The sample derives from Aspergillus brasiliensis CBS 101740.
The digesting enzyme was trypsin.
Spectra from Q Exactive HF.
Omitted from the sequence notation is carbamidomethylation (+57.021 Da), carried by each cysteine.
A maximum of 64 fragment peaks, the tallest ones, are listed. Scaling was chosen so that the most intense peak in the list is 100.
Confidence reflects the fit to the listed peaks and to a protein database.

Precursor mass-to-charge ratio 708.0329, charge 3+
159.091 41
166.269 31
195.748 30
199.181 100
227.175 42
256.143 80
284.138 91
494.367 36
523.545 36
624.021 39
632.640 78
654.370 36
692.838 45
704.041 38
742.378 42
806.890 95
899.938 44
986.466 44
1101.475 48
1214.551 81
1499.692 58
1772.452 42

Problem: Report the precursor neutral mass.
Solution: The calculation (m/z − 1.00728) × 3 returns 2121.077 Da.

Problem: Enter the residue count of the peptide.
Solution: Residue count: 17.

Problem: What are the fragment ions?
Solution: y5 (742.378), y7 +ED (986.466), y8 +D (1101.475), y9 +L (1214.551), y11++ +GL (692.838), y12 +D (1499.692), y13++ +L (806.890), y14++ +W (899.938), y15+++ +P (632.640), b2 +LL (227.175), a2 (199.181), internal PW-CO (256.143), internal PW (284.138), immonium W (159.091)

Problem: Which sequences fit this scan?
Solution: LLPWLDGLLDEDERYFK
Estimated confidence: 0.99